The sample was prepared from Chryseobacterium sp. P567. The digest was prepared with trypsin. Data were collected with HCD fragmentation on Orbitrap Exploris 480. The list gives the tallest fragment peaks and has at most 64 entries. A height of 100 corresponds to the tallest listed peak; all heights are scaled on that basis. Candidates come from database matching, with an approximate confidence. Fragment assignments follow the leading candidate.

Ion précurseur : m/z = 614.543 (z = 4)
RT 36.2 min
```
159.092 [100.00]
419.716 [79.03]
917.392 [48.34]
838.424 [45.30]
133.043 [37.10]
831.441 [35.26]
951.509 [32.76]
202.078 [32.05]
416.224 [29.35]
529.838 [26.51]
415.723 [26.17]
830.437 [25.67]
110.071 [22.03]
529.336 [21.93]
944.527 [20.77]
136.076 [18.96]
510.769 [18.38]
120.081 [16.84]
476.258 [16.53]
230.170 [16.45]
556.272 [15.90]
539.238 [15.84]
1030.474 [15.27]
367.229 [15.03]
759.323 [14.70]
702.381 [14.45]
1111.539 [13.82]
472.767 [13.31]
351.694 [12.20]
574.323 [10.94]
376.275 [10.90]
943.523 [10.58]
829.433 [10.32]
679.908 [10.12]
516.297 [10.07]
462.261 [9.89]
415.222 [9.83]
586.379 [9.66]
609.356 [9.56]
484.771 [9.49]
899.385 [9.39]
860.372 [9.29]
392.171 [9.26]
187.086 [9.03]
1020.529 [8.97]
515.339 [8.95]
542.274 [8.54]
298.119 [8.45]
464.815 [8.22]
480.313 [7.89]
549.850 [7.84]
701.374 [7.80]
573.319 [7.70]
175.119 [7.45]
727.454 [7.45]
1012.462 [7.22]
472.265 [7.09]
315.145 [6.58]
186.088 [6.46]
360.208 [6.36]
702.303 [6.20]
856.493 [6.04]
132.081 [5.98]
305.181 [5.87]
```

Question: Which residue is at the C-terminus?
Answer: R, arginine.

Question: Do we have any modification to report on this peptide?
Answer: Yes, it has a TMT 6/10/11-plex tag on the N-terminus, carbamidomethylation on C8 and carbamidomethylation on C18.

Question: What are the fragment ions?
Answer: imm(H) (110.071), imm(F) (120.081), imm(C(cam)) (133.043), imm(Y) (136.076), imm(W) (159.092), y1 (175.119), whole tag (230.170), b3++ (305.181), int(WQ) (315.145), b1 (367.229), y3 (392.171), b6++ (419.716), b7++ (476.258), b2 (480.313), y4 (539.238), b8++ (556.272), b3 (609.356), y5 (702.303), y6 (759.323), b6 (838.424), y7 (860.372), y8-H2O (899.385), y8 (917.392), b7 (951.509), y9-H2O (1012.462), y9 (1030.474), b8 (1111.539)

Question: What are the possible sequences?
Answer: [+229.1629]-HLEGGDLC[+57.0215]WQIGTGYFGC[+57.0215]R
How sure: high, 99%
Competing matches: none

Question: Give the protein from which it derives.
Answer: Glutamate synthase (AOB46_16215, A0A0N1KRS4, Chryseobacterium indologenes), residues 193 to 211 (not unique: other genes encoding it, 5).

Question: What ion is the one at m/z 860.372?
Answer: m/z 860.372 is due to y7, that is, the last 7 residues (TGYFGCR), charge 1+.

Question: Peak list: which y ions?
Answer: y1, y3, y4, y5, y6, y7, y8 and y9.

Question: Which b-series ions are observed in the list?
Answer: b1, b2, b3, b6, b7 and b8.